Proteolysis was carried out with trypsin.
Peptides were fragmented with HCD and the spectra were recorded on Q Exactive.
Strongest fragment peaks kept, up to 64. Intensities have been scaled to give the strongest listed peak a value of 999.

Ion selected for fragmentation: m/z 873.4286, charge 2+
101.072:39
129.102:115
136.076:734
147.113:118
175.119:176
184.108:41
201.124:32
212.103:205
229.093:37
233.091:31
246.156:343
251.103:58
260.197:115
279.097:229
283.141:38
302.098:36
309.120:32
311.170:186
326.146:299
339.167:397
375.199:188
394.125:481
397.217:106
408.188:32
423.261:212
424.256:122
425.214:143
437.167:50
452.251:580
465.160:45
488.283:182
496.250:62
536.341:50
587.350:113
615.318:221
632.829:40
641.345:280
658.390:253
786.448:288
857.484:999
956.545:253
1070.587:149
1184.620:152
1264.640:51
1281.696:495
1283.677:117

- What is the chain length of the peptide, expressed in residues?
  It contains 16 residues.

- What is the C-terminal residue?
  R (arginine).

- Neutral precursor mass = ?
  1744.843 Da; that is (m/z − 1.00728) times 2.

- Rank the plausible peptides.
  YDDAPNNVAQAVIEAR
Confidence in the match: 99%
Also possible: nothing close

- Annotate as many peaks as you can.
  y8: 857.484
Y immonium: 136.076
y12: 1281.696
b3: 394.125
y2: 246.156
internal PNN: 326.146
y7: 786.448
y12^2+: 641.345
y9: 956.545
y6: 658.390
b2: 279.097
internal PN: 212.103
y3: 375.199
y4: 488.283
y1: 175.119
y10: 1070.587
internal PNNV: 425.214
y5: 587.350
internal PNNVA: 496.250
a2: 251.103
a4: 437.167
b4: 465.160
internal PN-CO: 184.108
y12-NH3^2+: 632.829
Q immonium: 101.072
internal APN: 283.141
internal NN: 229.093
internal DDA: 302.098